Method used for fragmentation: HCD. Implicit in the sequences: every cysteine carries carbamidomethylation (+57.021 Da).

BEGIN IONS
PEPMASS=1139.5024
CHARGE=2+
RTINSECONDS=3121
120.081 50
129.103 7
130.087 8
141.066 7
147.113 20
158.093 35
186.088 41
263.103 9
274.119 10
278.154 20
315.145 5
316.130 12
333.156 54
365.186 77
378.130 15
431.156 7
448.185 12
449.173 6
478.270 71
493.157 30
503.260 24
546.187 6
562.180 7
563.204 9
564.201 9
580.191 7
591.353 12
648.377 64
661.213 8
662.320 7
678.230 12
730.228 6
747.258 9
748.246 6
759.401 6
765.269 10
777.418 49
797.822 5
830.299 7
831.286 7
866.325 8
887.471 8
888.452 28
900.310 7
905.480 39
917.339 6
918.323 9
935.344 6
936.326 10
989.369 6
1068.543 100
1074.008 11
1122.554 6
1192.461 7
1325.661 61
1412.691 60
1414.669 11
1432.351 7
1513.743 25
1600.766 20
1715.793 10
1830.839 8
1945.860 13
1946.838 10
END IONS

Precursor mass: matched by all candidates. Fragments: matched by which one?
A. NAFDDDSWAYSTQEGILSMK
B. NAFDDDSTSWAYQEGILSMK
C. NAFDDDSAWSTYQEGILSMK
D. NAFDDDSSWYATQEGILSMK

B (NAFDDDSTSWAYQEGILSMK). Matching b and y ions: 19 for A, 23 for B, 20 for C and 19 for D.

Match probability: 99%
Fragment matches:
- 120.08: F immonium
- 129.10: y1-H2O
- 130.09: y1-NH3
- 147.11: y1
- 158.09: a2
- 186.09: b2
- 263.10: internal FD
- 274.12: internal SW
- 278.15: y2
- 315.15: b3-H2O
- 316.13: b3-NH3
- 333.16: b3
- 365.19: y3
- 378.13: internal FDD
- 431.16: b4-NH3
- 448.19: b4
- 478.27: y4
- 493.16: internal FDDD
- 546.19: b5-NH3
- 563.20: b5
- 591.35: y5
- 648.38: y6
- 661.21: b6-NH3
- 678.23: b6
- 747.26: b7-H2O
- 748.25: b7-NH3
- 759.40: y7-H2O
- 765.27: b7
- 777.42: y7
- 866.33: b8
- 887.47: y8-H2O
- 888.45: y8-NH3
- 905.48: y8
- 935.34: b9-H2O
- 936.33: b9-NH3
- 1068.54: y9
- 1122.55: y10-NH3
- 1192.46: b11-H2O
- 1325.66: y11
- 1412.69: y12
- 1513.74: y13
- 1600.77: y14
- 1715.79: y15
- 1830.84: y16
- 1945.86: y17